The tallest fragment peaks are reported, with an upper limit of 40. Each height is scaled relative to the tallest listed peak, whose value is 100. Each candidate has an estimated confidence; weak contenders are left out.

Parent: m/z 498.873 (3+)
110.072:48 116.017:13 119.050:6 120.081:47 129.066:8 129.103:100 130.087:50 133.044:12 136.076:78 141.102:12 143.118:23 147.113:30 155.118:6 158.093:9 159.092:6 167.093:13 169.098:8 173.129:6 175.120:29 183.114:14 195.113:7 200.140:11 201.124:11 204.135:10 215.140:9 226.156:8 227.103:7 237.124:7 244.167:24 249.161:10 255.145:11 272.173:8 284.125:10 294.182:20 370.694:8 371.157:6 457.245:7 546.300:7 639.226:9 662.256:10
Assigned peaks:
ion	m/z
y1+ +K	147.113
y2+ +F	294.182
y3+ +Y	457.245
b5+	662.256
y1-H2O+	129.103
y1-NH3+	130.087
a1+	133.044
immonium F	120.081
immonium Y	136.076
Peptide: C[Carbamidomethyl]TRDEC[Carbamidomethyl]DTYFK (confidence 90%)
Elemental formula: C61H91N17O23S2
Share of listed intensity explained: 49%
Bond coverage: 4 of 10
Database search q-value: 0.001
From protein: Protein jagged-1 (JAG1, P78504)
Position in protein: 66-76
Species: Homo sapiens
Observed mass: 1493.597 Da
Stretches of unproven order: C1-E5, C6-T8

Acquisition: Organism(s): Homo sapiens. Sample conditions: strain: MDA-MB-231; material: conditioned medium (secretome); health: breast cancer; time: 48 h conditioning. The protease here was trypsin. The instrument used was Q Exactive HF.